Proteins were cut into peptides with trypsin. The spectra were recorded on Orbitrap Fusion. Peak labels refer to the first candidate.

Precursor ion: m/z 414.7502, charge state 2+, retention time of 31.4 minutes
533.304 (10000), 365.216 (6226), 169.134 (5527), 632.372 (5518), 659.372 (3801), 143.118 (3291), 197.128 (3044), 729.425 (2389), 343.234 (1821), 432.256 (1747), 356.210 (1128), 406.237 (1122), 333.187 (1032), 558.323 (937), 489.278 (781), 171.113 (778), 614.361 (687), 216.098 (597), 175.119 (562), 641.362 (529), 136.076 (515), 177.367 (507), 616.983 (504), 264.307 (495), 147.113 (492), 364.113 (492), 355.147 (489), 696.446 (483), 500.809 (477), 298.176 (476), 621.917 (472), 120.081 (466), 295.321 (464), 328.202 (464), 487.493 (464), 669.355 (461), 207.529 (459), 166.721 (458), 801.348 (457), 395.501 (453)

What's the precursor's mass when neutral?
The m/z less the proton mass (1.00728), all multiplied by 2, is 827.486 Da.

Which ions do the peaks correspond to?
y(1) 175.119, y(3) 333.187, y(4) 432.256, y(5) 533.304, y(6) 632.372, y(7) 729.425, y(7) 2+ 365.216, b(2) 197.128, y(6)-H2O 614.361, y(7)-H2O 2+ 356.210, a(2) 169.134, parent-NH3 2+ 406.237, int VA-CO 143.118, int VA 171.113, int PVT 298.176

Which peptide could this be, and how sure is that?
VPVTVASR, very high, 99%